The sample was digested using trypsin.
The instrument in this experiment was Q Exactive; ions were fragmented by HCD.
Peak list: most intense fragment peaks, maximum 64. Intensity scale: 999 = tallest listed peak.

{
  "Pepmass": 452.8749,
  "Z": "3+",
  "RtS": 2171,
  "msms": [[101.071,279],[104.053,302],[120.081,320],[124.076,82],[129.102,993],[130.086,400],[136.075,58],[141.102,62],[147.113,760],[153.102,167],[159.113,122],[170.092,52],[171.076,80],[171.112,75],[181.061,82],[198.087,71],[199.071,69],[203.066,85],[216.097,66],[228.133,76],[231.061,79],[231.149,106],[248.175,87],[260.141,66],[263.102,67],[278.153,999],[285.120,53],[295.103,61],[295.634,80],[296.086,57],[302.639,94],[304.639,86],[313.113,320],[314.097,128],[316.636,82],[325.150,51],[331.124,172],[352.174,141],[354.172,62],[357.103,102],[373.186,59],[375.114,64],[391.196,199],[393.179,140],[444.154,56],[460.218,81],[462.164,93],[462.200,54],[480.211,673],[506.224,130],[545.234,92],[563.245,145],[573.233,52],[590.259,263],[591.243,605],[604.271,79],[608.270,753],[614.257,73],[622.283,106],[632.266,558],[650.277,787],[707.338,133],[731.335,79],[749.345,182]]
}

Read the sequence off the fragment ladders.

A precursor at m/z 452.8749 with charge 3+ means a neutral mass of 1355.603 Da.

Starting from water plus a proton (19.018), the y series reads from the C-terminus:
y1 147.113: +128.095 = K
y2 278.153: +131.040 = M
y3 393.179: +115.026 = D
y4 480.211: +87.032 = S
y5 608.270: +128.059 = Q
y6 707.338: +99.068 = V
Whole peptide (MH+) minus the last y ion: 649.27 = an unassigned stretch

b ions, from the N-terminus, starting at a proton (1.007):
b 391.196: +390.189 = an unassigned stretch
b 506.224: +115.028 = D
b 563.245: +57.021 = G
b 650.277: +87.032 = S
b 749.345: +99.068 = V

These singly charged ions give only part of the sequence: [390.189]DGSVQSDMK.

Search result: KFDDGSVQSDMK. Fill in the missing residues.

KFD accounts for the 390.189 gap (calc. 390.190).
Peptide mass: 1355.603 Da (calculated).

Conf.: 99%
Assignments: immonium Q = 101.071, immonium M = 104.053, immonium F = 120.081, y1-18 = 129.102, y1-17 = 130.086, y1 = 147.113, QS-18 internal = 198.087, SD internal = 203.066, QS internal = 216.097, VQ internal = 228.133, DD internal = 231.061, a2 = 248.175, y2-18 = 260.141, FD internal = 263.102, y2 = 278.153, y5-18^2 = 295.634, y5^2 = 304.639, QSD-18 internal = 313.113, b6-18^2 = 316.636, QSD internal = 331.124, y6^2 = 354.172, b3-18 = 373.186, DDGS internal = 375.114, b3 = 391.196, y3 = 393.179, QSDM internal = 462.164, y4-18 = 462.200, y4 = 480.211, b4 = 506.224, b5-18 = 545.234, b5 = 563.245, y5-18 = 590.259, y5-17 = 591.243, y5 = 608.270, a6 = 622.283, b6-18 = 632.266, b6 = 650.277, y6 = 707.338, b7-18 = 731.335, b7 = 749.345